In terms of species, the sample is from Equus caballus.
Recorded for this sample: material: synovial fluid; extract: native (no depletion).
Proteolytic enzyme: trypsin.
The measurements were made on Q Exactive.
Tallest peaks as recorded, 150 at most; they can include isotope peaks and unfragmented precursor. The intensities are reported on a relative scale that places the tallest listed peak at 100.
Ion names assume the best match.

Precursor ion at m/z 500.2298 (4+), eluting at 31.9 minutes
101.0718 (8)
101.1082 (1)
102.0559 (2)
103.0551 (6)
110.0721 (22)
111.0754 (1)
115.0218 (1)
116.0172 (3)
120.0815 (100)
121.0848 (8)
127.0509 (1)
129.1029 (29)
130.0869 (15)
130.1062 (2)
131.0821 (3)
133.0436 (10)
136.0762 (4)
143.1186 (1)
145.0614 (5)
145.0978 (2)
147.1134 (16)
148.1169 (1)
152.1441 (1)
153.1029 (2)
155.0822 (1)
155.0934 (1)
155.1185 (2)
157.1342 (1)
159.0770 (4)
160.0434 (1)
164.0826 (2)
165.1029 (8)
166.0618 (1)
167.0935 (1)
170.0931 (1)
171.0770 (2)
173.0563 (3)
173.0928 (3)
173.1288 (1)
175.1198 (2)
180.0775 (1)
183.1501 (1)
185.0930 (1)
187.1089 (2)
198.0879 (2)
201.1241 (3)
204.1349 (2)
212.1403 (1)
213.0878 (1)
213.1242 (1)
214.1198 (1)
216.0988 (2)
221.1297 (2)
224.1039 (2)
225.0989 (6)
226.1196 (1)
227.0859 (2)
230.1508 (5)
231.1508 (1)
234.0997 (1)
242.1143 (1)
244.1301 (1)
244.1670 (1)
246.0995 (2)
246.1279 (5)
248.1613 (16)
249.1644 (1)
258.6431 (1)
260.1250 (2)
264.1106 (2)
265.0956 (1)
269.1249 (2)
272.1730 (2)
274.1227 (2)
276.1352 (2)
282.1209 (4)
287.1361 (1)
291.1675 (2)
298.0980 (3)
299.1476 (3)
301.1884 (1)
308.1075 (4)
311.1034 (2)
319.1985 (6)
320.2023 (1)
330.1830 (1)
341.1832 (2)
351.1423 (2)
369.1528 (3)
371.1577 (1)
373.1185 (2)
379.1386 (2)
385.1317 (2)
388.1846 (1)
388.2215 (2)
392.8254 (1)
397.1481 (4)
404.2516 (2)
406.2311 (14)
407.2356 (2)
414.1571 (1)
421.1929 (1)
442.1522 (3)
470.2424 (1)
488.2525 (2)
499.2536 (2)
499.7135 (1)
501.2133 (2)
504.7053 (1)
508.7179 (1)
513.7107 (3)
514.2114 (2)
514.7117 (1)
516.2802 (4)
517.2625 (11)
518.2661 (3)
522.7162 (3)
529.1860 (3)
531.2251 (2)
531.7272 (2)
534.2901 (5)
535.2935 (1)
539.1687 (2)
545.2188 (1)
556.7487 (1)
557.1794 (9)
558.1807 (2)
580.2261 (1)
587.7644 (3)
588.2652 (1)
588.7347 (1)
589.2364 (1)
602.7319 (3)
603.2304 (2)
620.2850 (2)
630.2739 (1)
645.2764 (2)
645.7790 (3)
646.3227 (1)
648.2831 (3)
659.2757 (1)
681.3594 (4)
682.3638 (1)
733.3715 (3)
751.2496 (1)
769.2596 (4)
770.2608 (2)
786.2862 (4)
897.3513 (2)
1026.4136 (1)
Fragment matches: 147.1134 (y1) | 248.1613 (y2) | 319.1985 (y3) | 406.2311 (y4) | 534.2901 (y5) | 681.3594 (y6) | 341.1832 (y6 2+) | 173.0563 (b2) | 397.1481 (b4) | 557.1794 (b5) | 769.2596 (b7) | 385.1317 (b7 2+) | 897.3513 (b8) | 522.7162 (b9 2+) | 602.7319 (b10 2+) | 659.2757 (b11 2+) | 129.1029 (y1-H2O) | 130.0869 (y1-NH3) | 230.1508 (y2-H2O) | 301.1884 (y3-H2O) | 388.2215 (y4-H2O) | 516.2802 (y5-H2O) | 517.2625 (y5-NH3) | 258.6431 (y5-H2O 2+) | 379.1386 (b4-H2O) | 539.1687 (b5-H2O) | 751.2496 (b7-H2O) | 1026.4136 (b9-H2O) | 513.7107 (b9-H2O 2+) | 145.0614 (a2) | 369.1528 (a4) | 529.1860 (a5) | 131.0821 (internal SA-CO) | 145.0978 (internal AT-CO) | 155.0822 (internal AT-H2O) | 159.0770 (internal SA) | 173.0928 (internal AT) | 185.0930 (internal PD-CO) | 198.0879 (internal QS-H2O) | 213.0878 (internal PD) | 216.0988 (internal QS) | 225.0989 (internal SH) | 242.1143 (internal SAT-H2O) | 244.1301 (internal DK) | 246.1279 (internal C(+57.02)L-CO) | 260.1250 (internal SAT) | 264.1106 (internal GSH-H2O) | 269.1249 (internal QSA-H2O) | 274.1227 (internal C(+57.02)L) | 276.1352 (internal FQ) | 282.1209 (internal GSH) | 287.1361 (internal QSA) | 298.0980 (internal HC(+57.02)) | 308.1075 (internal FC(+57.02)) | 373.1185 (internal C(+57.02)PD) | 388.1846 (internal QSAT) | 421.1929 (internal FC(+57.02)L) | 442.1522 (internal GSHC(+57.02)) | 488.2525 (internal PDKF) | 501.2133 (internal C(+57.02)PDK) | 648.2831 (internal PDKFC(+57.02)) | 101.0718 (immonium Q) | 101.1082 (immonium K) | 110.0721 (immonium H) | 120.0815 (immonium F) | 133.0436 (immonium C(cam)) | 111.0754 (immonium H 13C) | 121.0848 (immonium F 13C) | 130.1062 (y1-H2O 13C) | 148.1169 (y1 13C) | 249.1644 (y2 13C) | 320.2023 (y3 13C) | 407.2356 (y4 13C) | 514.2114 (b9-H2O 2+ 13C) | 514.7117 (b9-H2O 2+ 13C2) | 518.2661 (y5-NH3 13C) | 535.2935 (y5 13C) | 558.1807 (b5 13C) | 603.2304 (b10 2+ 13C) | 682.3638 (y6 13C) | 770.2608 (b7 13C)
Match: N(+0.98)GSHC(+57.02)PDKFC(+57.02)LFQSATK [99%]
Modifications: deamidation on N1, carbamidomethylation on C5 and carbamidomethylation on C10
Elemental formula: C85H128N24O28S2
Monoisotopic mass: 1996.8771 Da
Share of listed intensity explained: 77%
Cleavages seen: 13 of 16
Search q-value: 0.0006
Precursor neutral mass: 1996.890 Da
Residues the ladder does not order: N1-G2, S3-H4, P6-D7